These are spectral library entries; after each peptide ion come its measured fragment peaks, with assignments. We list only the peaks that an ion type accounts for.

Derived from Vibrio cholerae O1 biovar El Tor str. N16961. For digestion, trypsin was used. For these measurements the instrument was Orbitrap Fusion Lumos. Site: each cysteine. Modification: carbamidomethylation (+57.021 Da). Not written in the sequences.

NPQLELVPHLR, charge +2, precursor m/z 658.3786
101.071/21 [imm Q]
110.072/16 [imm H]
175.119/32 [y1]
215.139/14 [int(LE-28)]
226.119/18 [int(PQ)]
243.134/14 [int(LE)]
323.135/21 [b3-17]
340.163/25 [b3]
522.315/100 [y4]
565.261/11 [b5-17]
601.362/18 [y10(2+)]
621.385/29 [y5]
734.469/38 [y6]
863.511/75 [y7]
976.596/80 [y8]
1104.653/22 [y9]
Reliability: 99%

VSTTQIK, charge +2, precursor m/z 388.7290
101.071/11 [imm Q]
129.103/31 [y1-18]
130.085/23 [y1-17]
147.113/100 [y1]
159.113/25 [a2]
187.107/15 [b2]
260.197/14 [y2]
371.233/16 [y3-17]
489.304/14 [y4]
590.348/33 [y5]
677.383/68 [y6]
Reliability: 99%